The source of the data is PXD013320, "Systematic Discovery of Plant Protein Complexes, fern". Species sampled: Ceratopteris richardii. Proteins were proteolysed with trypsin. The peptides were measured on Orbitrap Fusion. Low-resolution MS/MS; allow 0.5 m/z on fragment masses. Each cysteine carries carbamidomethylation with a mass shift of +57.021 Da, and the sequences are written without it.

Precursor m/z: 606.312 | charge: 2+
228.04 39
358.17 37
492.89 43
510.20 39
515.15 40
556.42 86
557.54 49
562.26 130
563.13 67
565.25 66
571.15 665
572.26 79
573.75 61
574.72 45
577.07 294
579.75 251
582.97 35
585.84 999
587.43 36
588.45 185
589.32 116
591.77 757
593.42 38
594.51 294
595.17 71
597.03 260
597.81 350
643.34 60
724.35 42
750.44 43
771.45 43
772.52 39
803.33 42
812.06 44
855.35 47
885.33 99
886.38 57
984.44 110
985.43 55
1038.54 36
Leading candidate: LNVNQASFYR, probability 90%
Elemental formula: C54H82N16O16
Calculated mass: 1210.6095 Da
Bonds covered: 4 of 9
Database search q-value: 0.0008
Protein match: Aminopeptidase (KP509_09G084800, A0A8T2U8N0)
Observed mass: 1210.609 Da
Stretches of unproven order: L1-N2, A6-R10
Marked peaks:
b2 228.04
y8^2 492.89
p-18^2 597.03
y5 643.34
y6 771.45
y7 885.33
y7 13C 886.38
y8 984.44
y8 13C 985.43